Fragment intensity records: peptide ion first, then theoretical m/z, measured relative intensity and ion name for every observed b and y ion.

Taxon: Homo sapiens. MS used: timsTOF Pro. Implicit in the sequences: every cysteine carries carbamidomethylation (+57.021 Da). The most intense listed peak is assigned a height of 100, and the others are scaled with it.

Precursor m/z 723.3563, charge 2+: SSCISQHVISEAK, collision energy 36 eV
335.102 Th / 88 (b3) | 434.225 Th / 60 (y4) | 448.186 Th / 60 (b4) | 547.309 Th / 43 (y5) |
646.377 Th / 71 (y6) | 783.436 Th / 42 (y7) | 800.336 Th / 8 (b7) | 899.404 Th / 100 (b8) |
998.527 Th / 65 (y9) | 1012.488 Th / 73 (b9) | 1099.520 Th / 51 (b10) | 1271.641 Th / 50 (y11) |
1299.600 Th / 40 (b12)

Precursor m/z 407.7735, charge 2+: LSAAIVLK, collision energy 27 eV
272.160 Th / 81 (b3) | 343.198 Th / 77 (b4) | 359.265 Th / 72 (y3) | 472.349 Th / 96 (y4) |
543.386 Th / 37 (y5) | 555.350 Th / 58 (b6) | 614.424 Th / 100 (y6) | 701.456 Th / 97 (y7)

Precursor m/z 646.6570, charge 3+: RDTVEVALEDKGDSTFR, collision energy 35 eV
442.745 Th / 32 (b8^2) | 463.222 Th / 43 (y8^2) | 472.251 Th / 18 (b4) | 510.267 Th / 24 (y4) |
527.744 Th / 38 (y9^2) | 584.286 Th / 42 (y10^2) | 601.294 Th / 53 (b5) | 619.804 Th / 100 (y11^2) |
625.294 Th / 14 (y5) | 657.338 Th / 32 (b12^2) | 682.315 Th / 77 (y6) | 700.362 Th / 85 (b6) |
714.852 Th / 33 (b13^2) | 771.400 Th / 57 (b7) | 810.410 Th / 31 (y7) | 884.484 Th / 31 (b8) |
925.437 Th / 34 (y8) | 1013.526 Th / 13 (b9) | 1054.480 Th / 26 (y9) | 1128.553 Th / 14 (b10) |
1167.564 Th / 13 (y10) | 1238.601 Th / 21 (y11)